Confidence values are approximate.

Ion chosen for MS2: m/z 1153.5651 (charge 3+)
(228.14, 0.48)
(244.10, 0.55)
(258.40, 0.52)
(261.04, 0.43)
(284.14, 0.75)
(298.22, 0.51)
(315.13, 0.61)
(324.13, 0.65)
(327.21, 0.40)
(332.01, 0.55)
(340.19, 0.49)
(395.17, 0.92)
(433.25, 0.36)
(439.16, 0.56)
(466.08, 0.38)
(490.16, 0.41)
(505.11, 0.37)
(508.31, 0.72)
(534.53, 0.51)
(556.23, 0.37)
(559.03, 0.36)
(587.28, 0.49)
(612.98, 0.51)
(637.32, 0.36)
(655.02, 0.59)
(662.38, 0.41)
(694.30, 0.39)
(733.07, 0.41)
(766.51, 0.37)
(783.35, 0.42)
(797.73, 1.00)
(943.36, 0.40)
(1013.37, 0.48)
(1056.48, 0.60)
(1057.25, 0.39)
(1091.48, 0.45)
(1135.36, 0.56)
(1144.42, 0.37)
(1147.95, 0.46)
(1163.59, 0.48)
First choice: EGHAIM[Oxidation]AGTFLGEFAESTPWVHLDIAGTATANK (90%)
Modified residues: oxidation on M6 | Elemental formula: C154H232N40O49S | Monoisotopic mass: 3457.6613 Da | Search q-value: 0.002 | Observed mass: 3457.673 Da
Explained peaks: 395.17 -> b4, 508.31 -> b5, 324.13 -> b3, 332.01 -> y3, 1147.95 -> p-H2O(3+), 261.04 -> y2, 783.35 -> b8, 662.38 -> y7, 1144.42 -> b11, 433.25 -> y4

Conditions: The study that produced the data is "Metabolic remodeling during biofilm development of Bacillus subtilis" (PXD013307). Source organism: Bacillus subtilis subsp. subtilis NCIB 3610 = ATCC 6051 = DSM 10. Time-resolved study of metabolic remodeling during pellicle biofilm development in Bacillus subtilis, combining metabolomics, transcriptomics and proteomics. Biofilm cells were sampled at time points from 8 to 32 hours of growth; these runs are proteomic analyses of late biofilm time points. Sample conditions: strain: NCIB 3610; material: pellicle biofilm cells; time: 32 h. Digestion enzyme: trypsin. The method of fragmentation was HCD. Fragment masses are of low resolution, good to about 0.5 m/z.